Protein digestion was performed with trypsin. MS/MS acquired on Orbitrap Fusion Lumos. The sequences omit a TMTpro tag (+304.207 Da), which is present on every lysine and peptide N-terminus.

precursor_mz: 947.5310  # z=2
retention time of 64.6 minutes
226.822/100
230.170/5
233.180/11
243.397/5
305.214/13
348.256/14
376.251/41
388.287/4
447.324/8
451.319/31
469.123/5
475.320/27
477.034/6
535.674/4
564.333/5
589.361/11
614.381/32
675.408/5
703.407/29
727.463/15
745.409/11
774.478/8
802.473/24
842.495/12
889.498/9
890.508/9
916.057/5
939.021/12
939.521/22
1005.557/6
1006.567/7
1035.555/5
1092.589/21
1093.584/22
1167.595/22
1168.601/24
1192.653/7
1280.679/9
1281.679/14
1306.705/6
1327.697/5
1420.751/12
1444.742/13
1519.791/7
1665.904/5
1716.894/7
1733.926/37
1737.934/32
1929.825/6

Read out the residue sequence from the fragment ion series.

Precursor m/z 947.5310, charge 2+, neutral mass 1893.047 Da.

Take water plus a proton (19.018) as the start and read the y series from the C-terminus:
y1 451.319: +432.301 = K(+304.21)
y2 614.381: +163.062 = Y
y3 727.463: +113.082 = L/I
y4 842.495: +115.032 = D
y5 1005.557: +163.062 = Y
y6 1092.589: +87.032 = S
From the end of the y ladder to the whole peptide (MH+): 801.47 = a gap (residues unknown)

b series, read from the N-terminus, beginning at a proton (1.007):
b1 376.251: +375.244 = A with the terminal +304.21
b2 475.320: +99.069 = V
b3 589.361: +114.041 = N
b4 703.407: +114.046 = N
b5 802.473: +99.066 = V
b6 889.498: +87.025 = S
b8 1167.595: +278.097 = a gap consistent with D + Y, or F + M
b9 1280.679: +113.084 = L/I
What is left from the last b ion to MH+ less water: 595.37 = a gap consistent with K(+304.21) + Y

The peptide matched here is AVNNVSYDIYK; its mass is calculated as 1893.049 Da. The ladders do not distinguish L from I.

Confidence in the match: very high
Annotated peaks:
| m/z | ion |
|---|---|
| 305.214 | tag ion |
| 348.256 | a1 |
| 376.251 | b1 |
| 447.324 | a2 |
| 451.319 | y1 |
| 475.320 | b2 |
| 589.361 | b3 |
| 614.381 | y2 |
| 675.408 | a4 |
| 703.407 | b4 |
| 727.463 | y3 |
| 774.478 | a5 |
| 802.473 | b5 |
| 842.495 | y4 |
| 889.498 | b6 |
| 890.508 | b6 13C |
| 939.021 | prec-NH3++ |
| 939.521 | prec-NH3++ 13C |
| 1005.557 | y5 |
| 1006.567 | y5 13C |
| 1092.589 | y6 |
| 1093.584 | y6 13C |
| 1167.595 | b8 |
| 1168.601 | b8 13C |
| 1280.679 | b9 |
| 1281.679 | b9 13C |